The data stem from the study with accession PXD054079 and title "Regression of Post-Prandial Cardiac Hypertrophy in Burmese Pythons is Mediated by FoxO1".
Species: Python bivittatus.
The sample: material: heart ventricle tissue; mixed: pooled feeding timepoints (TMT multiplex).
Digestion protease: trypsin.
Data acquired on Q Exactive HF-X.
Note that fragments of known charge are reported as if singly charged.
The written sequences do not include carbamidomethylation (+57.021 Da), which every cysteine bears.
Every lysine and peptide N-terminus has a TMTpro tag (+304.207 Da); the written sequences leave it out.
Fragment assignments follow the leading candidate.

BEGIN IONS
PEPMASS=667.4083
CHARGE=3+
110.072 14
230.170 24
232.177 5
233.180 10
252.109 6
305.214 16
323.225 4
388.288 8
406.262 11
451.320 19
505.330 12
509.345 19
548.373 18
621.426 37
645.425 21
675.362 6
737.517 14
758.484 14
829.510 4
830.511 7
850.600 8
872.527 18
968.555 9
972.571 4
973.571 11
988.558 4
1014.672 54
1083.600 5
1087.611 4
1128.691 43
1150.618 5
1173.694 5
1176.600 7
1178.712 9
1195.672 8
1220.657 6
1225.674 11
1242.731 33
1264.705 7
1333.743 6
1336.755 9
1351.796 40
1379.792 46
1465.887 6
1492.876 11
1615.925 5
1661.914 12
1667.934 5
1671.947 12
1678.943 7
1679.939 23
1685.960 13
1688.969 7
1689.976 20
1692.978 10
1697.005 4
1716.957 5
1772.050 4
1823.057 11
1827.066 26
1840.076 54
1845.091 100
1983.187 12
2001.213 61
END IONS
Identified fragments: 451.32 y1; 621.43 y3; 758.48 y4; 872.53 y5; 1150.62 y7; 737.52 b1; 850.60 b2; 1128.69 b4; 1242.73 b5; 1379.79 b6; 1492.88 b7; 1351.80 a6; 110.07 imm H; 305.21 cleaved tag
Best candidate: KLYDNHLGK
Certainty: 0.50
Competing matches: KLYDNHIGK, 0.50
These differ only by I and L, which have the same mass.
Neutral mass: 1999.203 Da